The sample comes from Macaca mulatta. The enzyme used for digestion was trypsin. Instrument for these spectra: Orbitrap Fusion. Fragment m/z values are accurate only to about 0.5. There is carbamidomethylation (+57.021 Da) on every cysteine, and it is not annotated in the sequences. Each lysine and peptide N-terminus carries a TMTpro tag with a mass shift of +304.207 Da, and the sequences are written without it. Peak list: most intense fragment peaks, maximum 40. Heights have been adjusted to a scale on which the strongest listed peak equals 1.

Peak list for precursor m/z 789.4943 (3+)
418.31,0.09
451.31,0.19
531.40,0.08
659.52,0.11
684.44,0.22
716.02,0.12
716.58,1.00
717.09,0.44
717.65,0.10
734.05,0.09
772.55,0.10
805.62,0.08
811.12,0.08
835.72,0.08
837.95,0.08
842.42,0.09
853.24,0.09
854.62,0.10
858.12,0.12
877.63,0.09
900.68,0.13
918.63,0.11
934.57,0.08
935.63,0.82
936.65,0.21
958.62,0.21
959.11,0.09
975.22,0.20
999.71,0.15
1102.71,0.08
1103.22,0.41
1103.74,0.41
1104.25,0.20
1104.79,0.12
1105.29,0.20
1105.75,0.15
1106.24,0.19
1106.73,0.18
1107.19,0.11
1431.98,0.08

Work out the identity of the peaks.
451.31 y1 +K, 935.63 y6, 684.44 y7^2 +K, 734.05 y8^2 +V, 854.62 y10^2 +LQ, 918.63 y11^2 +Q, 975.22 y12^2 +L, 418.31 b1 +I, 531.40 b2 +L, 659.52 b3 +Q, 772.55 b4 +L, 900.68 b5 +Q, 999.71 b6 +V, 1431.98 b7 +K, 716.58 b7^2, 958.62 b12^2, 936.65 y6 iso1

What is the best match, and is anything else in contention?
ILQLQVKPSANDK (0.99)

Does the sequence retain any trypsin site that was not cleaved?
Missed cleavages: none.

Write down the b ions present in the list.
b1, b2, b3, b4, b5, b6, b7 and b12.

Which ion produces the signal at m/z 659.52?
The peak at m/z 659.52 is assigned to b3, which represents the first 3 residues (ILQ), charge 1+.

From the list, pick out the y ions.
y1, y6, y7, y8, y10, y11 and y12.